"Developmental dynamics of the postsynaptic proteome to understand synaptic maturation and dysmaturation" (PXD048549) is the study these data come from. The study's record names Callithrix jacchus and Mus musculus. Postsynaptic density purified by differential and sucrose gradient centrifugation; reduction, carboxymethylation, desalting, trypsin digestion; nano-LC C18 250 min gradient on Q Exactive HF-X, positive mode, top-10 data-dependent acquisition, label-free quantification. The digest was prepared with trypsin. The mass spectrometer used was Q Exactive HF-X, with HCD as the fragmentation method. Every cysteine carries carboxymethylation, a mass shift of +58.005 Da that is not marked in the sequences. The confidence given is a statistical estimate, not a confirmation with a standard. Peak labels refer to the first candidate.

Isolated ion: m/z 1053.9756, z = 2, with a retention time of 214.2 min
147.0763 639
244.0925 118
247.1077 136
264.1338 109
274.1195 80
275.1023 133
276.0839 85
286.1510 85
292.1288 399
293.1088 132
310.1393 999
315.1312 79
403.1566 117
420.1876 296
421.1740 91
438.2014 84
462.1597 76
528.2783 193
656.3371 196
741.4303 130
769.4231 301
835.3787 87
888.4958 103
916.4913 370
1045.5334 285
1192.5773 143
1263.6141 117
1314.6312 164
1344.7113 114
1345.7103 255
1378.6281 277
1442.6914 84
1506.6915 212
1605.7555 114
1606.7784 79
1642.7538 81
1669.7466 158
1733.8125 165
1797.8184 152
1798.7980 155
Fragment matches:
147.0763 → y1
310.1393 → y2
438.2014 → y3
286.1510 → b2
528.2783 → b4
656.3371 → b5
769.4231 → b6
916.4913 → b7
1045.5334 → b8
1192.5773 → b9
1263.6141 → b10
1378.6281 → b11
1506.6915 → b12
1669.7466 → b13
835.3787 → b13++
1797.8184 → b14
292.1288 → y2-H2O
293.1088 → y2-NH3
420.1876 → y3-H2O
421.1740 → y3-NH3
1314.6312 → b11-CH4SO
1442.6914 → b12-CH4SO
1605.7555 → b13-CH4SO
1733.8125 → b14-CH4SO
741.4303 → a6
888.4958 → a7
244.0925 → internal DQ
315.1312 → internal ADQ
Proposed sequence: ERLEQLFEM[Oxidation]ADQYQYQ
Reliability: 99%
Modified residues: oxidation on M9 | Molecular formula: C92H135N23O32S | Theoretical neutral mass: 2105.9364 Da | Error: +0.1 ppm | Share of listed intensity explained: 81% | Bonds covered: 13 of 15 | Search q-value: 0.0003 | Species: Callithrix jacchus | Observed mass: 2105.937 Da | Cleavage: one end was not made by the enzyme | Order taken from the database: E1-R2, L3-E4